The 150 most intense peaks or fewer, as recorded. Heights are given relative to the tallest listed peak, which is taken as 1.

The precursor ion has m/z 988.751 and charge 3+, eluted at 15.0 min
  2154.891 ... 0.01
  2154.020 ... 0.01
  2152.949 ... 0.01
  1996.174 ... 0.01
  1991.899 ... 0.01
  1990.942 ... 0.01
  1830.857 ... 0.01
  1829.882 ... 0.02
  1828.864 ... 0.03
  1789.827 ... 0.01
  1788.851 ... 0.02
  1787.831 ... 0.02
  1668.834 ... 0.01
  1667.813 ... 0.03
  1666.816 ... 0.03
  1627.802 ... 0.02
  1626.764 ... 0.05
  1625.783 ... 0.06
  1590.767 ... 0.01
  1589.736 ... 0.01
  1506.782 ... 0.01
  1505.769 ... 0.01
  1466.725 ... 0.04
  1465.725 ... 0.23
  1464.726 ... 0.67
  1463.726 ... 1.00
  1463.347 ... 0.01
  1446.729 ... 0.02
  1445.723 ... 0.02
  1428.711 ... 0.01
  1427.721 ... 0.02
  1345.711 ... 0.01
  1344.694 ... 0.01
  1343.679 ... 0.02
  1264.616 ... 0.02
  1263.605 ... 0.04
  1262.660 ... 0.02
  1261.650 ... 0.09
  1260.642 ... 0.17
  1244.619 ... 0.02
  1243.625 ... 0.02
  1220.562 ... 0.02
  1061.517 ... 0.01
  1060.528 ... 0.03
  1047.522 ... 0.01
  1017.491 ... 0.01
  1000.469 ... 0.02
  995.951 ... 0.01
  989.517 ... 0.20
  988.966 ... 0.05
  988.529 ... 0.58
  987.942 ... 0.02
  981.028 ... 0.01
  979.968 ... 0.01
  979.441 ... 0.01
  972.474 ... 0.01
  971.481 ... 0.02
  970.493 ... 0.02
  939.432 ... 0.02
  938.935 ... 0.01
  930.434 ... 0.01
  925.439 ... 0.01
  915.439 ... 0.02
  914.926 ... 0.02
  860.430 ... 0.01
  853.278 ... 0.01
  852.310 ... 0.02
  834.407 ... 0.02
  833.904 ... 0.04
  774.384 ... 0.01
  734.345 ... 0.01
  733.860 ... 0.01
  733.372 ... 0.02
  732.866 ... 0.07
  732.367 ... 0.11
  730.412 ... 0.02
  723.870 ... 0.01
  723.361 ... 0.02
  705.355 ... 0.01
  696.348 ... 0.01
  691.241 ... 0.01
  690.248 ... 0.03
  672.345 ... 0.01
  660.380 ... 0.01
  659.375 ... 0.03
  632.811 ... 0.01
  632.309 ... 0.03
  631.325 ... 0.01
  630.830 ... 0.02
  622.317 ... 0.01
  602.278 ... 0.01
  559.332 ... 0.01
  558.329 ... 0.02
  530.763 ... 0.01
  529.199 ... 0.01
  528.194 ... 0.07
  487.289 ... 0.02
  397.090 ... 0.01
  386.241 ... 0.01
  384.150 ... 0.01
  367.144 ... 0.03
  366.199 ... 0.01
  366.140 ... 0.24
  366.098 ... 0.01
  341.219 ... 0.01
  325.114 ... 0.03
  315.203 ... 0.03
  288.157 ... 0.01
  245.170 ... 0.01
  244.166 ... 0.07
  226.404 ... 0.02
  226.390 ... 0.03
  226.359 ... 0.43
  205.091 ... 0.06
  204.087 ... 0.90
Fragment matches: 204.09: ox HexNAc, 205.09: ox HexNAc iso1, 244.17: y2, 245.17: y2 iso1, 315.20: y3, 366.14: ox HexHexNAc, 367.14: ox HexHexNAc iso1, 386.24: y4, 487.29: y5, 528.19: ox Hex2HexNAc, 529.20: ox Hex2HexNAc iso1, 558.33: y6, 559.33: y6 iso1, 630.83: Y0^2+, 659.38: y7, 660.38: y7 iso1, 730.41: y8, 732.37: Y1^2+, 732.87: Y1^2+ iso1, 733.37: Y1^2+ iso2, 833.90: Y2^2+, 834.41: Y2^2+ iso1, 914.93: Y3^2+, 1000.47: b11-NH3, 1017.49: b11, 1060.53: y11, 1260.64: Y0, 1261.65: Y0 iso1, 1262.66: Y0 iso2, 1463.73: Y1, 1464.73: Y1 iso1, 1465.73: Y1 iso2, 1466.73: Y1 iso3, 1666.82: Y2, 1667.81: Y2 iso1, 1828.86: Y3, 1829.88: Y3 iso1
Sequence: SISEN[+1702.5813]ATATAAPK via the M+1 peak
Match probability: 0.90
Formula: C116H195N17O71
Monoisotopic mass: 2962.2171 Da
Share of listed intensity explained: 65%
Bond coverage: 8 of 12
Protein: SUN domain-containing ossification factor (SUCO, Q9UBS9)
Position in protein: 526-538
Taxon: Homo sapiens
Measured neutral mass: 2963.231 Da (M+1 peak)
Order taken from the database: S1-I2, S3-N5, P12-K13

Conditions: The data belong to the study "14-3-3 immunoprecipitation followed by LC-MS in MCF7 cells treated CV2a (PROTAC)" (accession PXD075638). The material is from Homo sapiens. Sample conditions: strain: MCF7; material: cells; extract: pan-14-3-3 immunoprecipitation. Enzyme used for proteolysis: trypsin. The spectra come from Orbitrap Exploris 480, and fragmentation was by HCD.